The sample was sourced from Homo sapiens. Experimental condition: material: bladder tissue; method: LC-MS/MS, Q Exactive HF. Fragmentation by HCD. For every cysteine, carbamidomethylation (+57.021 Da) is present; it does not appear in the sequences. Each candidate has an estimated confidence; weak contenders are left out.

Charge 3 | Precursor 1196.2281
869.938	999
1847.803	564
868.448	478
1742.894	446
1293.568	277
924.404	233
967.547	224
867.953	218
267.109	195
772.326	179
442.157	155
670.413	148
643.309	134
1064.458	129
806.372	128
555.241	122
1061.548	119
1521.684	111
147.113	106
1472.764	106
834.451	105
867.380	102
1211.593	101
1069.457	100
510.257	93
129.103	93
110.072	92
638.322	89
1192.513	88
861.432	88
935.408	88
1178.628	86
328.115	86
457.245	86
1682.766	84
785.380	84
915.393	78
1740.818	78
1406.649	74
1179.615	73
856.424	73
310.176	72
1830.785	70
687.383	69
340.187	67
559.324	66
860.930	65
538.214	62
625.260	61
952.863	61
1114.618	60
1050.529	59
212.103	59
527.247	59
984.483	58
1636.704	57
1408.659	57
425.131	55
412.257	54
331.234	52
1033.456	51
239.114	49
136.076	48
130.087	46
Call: DQEELNKTKPIWTRNPDDITQEEYGEFYK
Probability: 90%
Calculated monoisotopic mass: 3585.6900 Da; Explained intensity: 34%; Backbone bonds with an ion: 14 of 28; Source protein: Heat shock protein HSP 90-beta (HSP90AB1, P08238); Precursor neutral mass: 3585.662 Da; Residues whose order the peaks leave open: D1-R14, G25-E26
Ion assignments: y15 at 1847.803, y10 at 1293.568, y15^2+ at 924.404, NPDD internal at 442.157, y5 at 643.309, y8 at 1064.458, y6 at 806.372, y12 at 1521.684, y1 at 147.113, y14^2+ at 867.380, y1-H2O at 129.103, y9 at 1192.513, y7 at 935.408, PDD internal at 328.115, y3 at 457.245, y15-H2O^2+ at 915.393, y11 at 1406.649, y2 at 310.176, y15-NH3 at 1830.785, y13 at 1636.704, imm(Y) at 136.076, y1-NH3 at 130.087